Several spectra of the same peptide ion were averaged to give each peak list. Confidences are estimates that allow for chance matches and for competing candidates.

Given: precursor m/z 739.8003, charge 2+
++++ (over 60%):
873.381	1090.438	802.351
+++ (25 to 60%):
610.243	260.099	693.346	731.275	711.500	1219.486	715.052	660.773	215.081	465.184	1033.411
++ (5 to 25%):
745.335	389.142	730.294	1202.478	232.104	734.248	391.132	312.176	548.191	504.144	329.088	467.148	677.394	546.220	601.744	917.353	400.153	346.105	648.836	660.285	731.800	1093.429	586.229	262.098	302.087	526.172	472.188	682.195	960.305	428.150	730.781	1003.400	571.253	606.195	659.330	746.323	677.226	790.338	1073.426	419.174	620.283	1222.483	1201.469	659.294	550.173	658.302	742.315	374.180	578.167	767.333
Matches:
1. C[Carbamidomethyl]VEGC[Carbamidomethyl]AGSSC[Carbamidomethyl]VHR (confidence 0.99)
Modifications: carbamidomethylation on C1, carbamidomethylation on C5 and carbamidomethylation on C10
Chemical formula: C55H91N21O21S3
Share of listed intensity explained: 51%
Peaks accounted for: 873.381 is y8+, 1090.438 is y10+, 802.351 is y7+, 610.243 is y11++, 260.099 is b2+, 731.275 is precursor-NH3++, 1219.486 is y11+, 1033.411 is y9+, 745.335 is y6+, 389.142 is b3+, 1202.478 is y11-NH3+, 232.104 is a2+, 734.248 is b7+, 312.176 is y2+, 601.744 is y11-NH3++, 428.150 is b4-H2O+, 730.781 is precursor-H2O++, 606.195 is b5+, 677.226 is b6+, 1073.426 is y10-NH3+, 1201.469 is y11-H2O+, 658.302 is y5+

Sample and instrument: Source organism: Zea mays. For these spectra the fragmentation method was CID.